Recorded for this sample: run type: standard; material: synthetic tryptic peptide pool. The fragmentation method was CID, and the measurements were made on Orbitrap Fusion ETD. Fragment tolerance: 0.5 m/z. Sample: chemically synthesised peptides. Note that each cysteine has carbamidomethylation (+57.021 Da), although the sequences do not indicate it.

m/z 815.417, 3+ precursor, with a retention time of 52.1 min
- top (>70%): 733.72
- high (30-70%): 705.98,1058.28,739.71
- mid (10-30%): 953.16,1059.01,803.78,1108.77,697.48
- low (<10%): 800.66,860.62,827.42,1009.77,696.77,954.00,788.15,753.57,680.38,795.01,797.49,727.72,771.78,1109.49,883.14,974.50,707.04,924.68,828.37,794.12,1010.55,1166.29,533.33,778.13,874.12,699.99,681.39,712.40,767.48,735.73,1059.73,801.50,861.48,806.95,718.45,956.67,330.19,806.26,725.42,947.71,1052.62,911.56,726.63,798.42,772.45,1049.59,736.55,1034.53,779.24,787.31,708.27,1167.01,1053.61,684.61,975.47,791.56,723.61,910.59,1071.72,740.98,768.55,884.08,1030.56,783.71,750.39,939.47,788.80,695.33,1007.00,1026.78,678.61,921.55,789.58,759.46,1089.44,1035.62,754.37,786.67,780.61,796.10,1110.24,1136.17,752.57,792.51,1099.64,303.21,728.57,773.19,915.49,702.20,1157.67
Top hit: LDTPLGQTLIRM[Oxidation]DFFFTEGAR (99%)
Chemical formula: C110H170N28O33S
Explained intensity: 46%
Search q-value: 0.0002
Interpreted peaks: 533.33 (y5); 680.38 (y6); 827.42 (y7); 974.50 (y8); 696.77 (y11++); 753.57 (y12++); 860.62 (y14++); 924.68 (y15++); 953.16 (y16++); 1009.77 (y17++); 1058.28 (y18++); 705.98 (y18+++); 1108.77 (y19++); 739.71 (y19+++); 1166.29 (y20++); 330.19 (b3); 725.42 (b7); 1052.62 (b10); 883.14 (b15++); 800.66 (b14-H2O++); 681.39 (y6 isotope); 828.37 (y7 isotope); 975.47 (y8 isotope); 1053.61 (b10 isotope)